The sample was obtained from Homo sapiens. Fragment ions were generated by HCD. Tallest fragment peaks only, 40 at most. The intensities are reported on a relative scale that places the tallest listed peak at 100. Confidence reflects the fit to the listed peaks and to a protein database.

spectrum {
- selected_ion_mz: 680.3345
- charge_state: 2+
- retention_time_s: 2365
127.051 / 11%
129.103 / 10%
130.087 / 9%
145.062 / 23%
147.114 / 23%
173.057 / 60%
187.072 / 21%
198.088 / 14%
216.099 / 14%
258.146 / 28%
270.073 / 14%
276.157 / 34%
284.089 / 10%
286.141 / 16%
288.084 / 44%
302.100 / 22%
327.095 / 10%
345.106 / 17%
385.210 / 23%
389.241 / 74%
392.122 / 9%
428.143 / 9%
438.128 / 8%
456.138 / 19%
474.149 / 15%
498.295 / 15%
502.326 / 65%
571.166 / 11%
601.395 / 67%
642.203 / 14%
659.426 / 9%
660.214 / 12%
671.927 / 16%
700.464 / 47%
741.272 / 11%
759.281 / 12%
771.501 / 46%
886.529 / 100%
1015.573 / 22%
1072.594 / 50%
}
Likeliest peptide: DGDGEDAVVILEK
Assignment confidence: 0.99
PTMs: none
Calculated mass: 1358.6565 Da
Bond coverage: 11 of 12
Measured neutral mass: 1358.654 Da
Stretches of unproven order: D1-G2
Fragment ions: 886.529 = y(8) | 389.241 = y(3) | 601.395 = y(5) | 502.326 = y(4) | 173.057 = b(2) | 1072.594 = y(10) | 700.464 = y(6) | 771.501 = y(7) | 288.084 = b(3) | 276.157 = y(2) | 258.146 = y(2)-H2O | 147.114 = y(1) | 145.062 = a(2) | 385.210 = int DAVV | 302.100 = int DGE | 1015.573 = y(9) | 187.072 = int GE | 456.138 = b(5)-H2O | 345.106 = b(4) | 286.141 = int DAV | 474.149 = b(5) | 270.073 = b(3)-H2O | 642.203 = b(7)-H2O | 660.214 = b(7) | 759.281 = b(8) | 571.166 = b(6)-H2O | 741.272 = b(8)-H2O | 327.095 = b(4)-H2O | 129.103 = y(1)-H2O | 284.089 = int DGE-H2O | 130.087 = y(1)-NH3